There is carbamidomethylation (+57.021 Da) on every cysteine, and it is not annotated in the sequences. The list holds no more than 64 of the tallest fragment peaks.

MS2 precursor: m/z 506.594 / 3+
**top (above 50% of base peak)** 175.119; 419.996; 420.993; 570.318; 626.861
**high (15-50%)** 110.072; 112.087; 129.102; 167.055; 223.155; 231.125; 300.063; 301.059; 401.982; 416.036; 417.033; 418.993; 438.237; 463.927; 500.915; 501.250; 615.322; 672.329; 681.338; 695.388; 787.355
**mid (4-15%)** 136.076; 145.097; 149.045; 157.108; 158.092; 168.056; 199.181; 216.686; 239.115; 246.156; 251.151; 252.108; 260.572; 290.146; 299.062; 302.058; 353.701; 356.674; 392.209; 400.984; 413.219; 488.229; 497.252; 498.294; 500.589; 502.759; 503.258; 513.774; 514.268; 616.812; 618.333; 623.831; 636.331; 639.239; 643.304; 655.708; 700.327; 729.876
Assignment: REVEEGSVSVRDR, probability 99%
Elemental formula: C60H104N22O24 | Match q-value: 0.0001 | Protein: Threonine--tRNA ligase (thrS, Q0RTX6) | Residues: 624-636 | Species: Frankia alni
Assignments: 175.119 = y1, 290.146 = y2, 438.237 = y8++, 502.759 = y9++, 616.812 = y11++, 681.338 = y12++, 514.268 = b4, 643.304 = b5, 700.327 = b6, 787.355 = b7, 672.329 = b12++, 157.108 = y1-H2O, 158.092 = y1-NH3, 615.322 = y5-NH3, 500.589 = prec-H2O+++, 500.915 = prec-NH3+++, 112.087 = immonium R-NH3, 501.250 = prec-NH3+++ 13C, 503.258 = y9++ 13C

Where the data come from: Species: Frankia alni ACN14a. The sample: strain: ACN14a. The digest was prepared with trypsin. The mass spectrometer used for acquisition was Q Exactive.